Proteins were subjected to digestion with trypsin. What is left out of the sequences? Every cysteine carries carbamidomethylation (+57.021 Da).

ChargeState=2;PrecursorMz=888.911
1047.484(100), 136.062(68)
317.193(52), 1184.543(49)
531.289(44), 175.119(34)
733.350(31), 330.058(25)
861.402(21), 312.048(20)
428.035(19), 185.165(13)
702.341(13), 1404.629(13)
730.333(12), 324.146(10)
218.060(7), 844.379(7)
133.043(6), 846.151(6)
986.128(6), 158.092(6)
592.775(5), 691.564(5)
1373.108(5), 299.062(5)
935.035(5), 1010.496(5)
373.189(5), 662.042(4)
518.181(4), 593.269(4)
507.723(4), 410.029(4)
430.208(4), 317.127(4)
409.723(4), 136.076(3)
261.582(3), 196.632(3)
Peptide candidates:
1. VICGYHWQSDVDAAR (firm, 99%)
PTMs: only the fixed ones; Formula: C77H113N23O24S; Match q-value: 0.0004; Precursor neutral mass: 1775.807 Da; Residues whose order the peaks leave open: V1-C3, S9-D10, V11-D12
Fragment ions:
  1047.484 y9
  317.193 y3
  1184.543 y10
  531.289 y5
  175.119 y1
  733.350 y7
  861.402 y8
  185.165 a2
  702.341 a6
  1404.629 y12
  730.333 b6
  324.146 internal HW
  218.060 internal CG
  844.379 y8-NH3
  133.043 imm C(cam)
  158.092 y1-NH3
  592.775 y10 2+
  373.189 b3
  518.181 internal CGYH
  593.269 b5
  430.208 b4
  136.076 imm Y